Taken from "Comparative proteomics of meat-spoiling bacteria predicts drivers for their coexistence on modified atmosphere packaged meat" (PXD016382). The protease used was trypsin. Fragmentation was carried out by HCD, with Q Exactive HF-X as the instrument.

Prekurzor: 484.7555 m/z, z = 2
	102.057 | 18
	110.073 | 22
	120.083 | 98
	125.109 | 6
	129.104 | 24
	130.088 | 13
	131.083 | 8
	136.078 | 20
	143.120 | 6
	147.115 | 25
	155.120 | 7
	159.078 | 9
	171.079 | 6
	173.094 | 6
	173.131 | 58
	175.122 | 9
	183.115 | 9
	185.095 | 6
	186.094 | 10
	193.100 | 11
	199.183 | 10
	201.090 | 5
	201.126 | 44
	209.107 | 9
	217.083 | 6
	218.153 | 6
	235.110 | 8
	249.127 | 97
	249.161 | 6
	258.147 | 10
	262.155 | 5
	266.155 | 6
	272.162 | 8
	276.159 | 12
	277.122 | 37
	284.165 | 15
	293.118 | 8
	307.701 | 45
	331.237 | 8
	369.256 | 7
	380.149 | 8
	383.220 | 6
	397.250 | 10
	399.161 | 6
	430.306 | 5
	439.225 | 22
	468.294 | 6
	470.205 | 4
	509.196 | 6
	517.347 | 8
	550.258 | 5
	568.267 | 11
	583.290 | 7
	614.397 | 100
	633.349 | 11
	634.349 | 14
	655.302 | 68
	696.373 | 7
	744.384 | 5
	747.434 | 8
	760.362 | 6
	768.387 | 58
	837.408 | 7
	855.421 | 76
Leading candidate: LSISEYEK, 0.99
PTMs: none
Monoisotopic mass: 967.4862 Da
Error: +10.5 ppm
Protein: Hydroxymethylglutaryl-CoA synthase (CKN69_05820, A0A2R8A2H4)
Protein positions: 342-349
Species: Carnobacterium divergens
Residues the ladder does not order: none
Fragment assignments:
	102.057 | 18 Imm-E
	110.073 | 22 ?
	120.083 | 98 ?
	125.109 | 6 ?
	129.104 | 24 y1-H2O
	130.088 | 13 y1-NH3
	131.083 | 8 ?
	136.078 | 20 Imm-Y
	143.120 | 6 ?
	147.115 | 25 y1
	155.120 | 7 ?
	159.078 | 9 ?
	171.079 | 6 ?
	173.094 | 6 ?
	173.131 | 58 a2
	175.122 | 9 ?
	183.115 | 9 b2-H2O
	185.095 | 6 ?
	186.094 | 10 ?
	193.100 | 11 ?
	199.183 | 10 ?
	201.090 | 5 ?
	201.126 | 44 b2
	209.107 | 9 ?
	217.083 | 6 ?
	218.153 | 6 ?
	235.110 | 8 ?
	249.127 | 97 ?
	249.161 | 6 ?
	258.147 | 10 y2-H2O
	262.155 | 5 ?
	266.155 | 6 ?
	272.162 | 8 ?
	276.159 | 12 y2
	277.122 | 37 ?
	284.165 | 15 ?
	293.118 | 8 ?
	307.701 | 45 ?
	331.237 | 8 ?
	369.256 | 7 ?
	380.149 | 8 int SEY
	383.220 | 6 ?
	397.250 | 10 ?
	399.161 | 6 ?
	430.306 | 5 ?
	439.225 | 22 y3
	468.294 | 6 ?
	470.205 | 4 ?
	509.196 | 6 int SEYE
	517.347 | 8 ?
	550.258 | 5 y4-H2O
	568.267 | 11 y4
	583.290 | 7 ?
	614.397 | 100 ?
	633.349 | 11 ?
	634.349 | 14 ?
	655.302 | 68 y5
	696.373 | 7 ?
	744.384 | 5 ?
	747.434 | 8 ?
	760.362 | 6 ?
	768.387 | 58 y6
	837.408 | 7 y7-H2O
	855.421 | 76 y7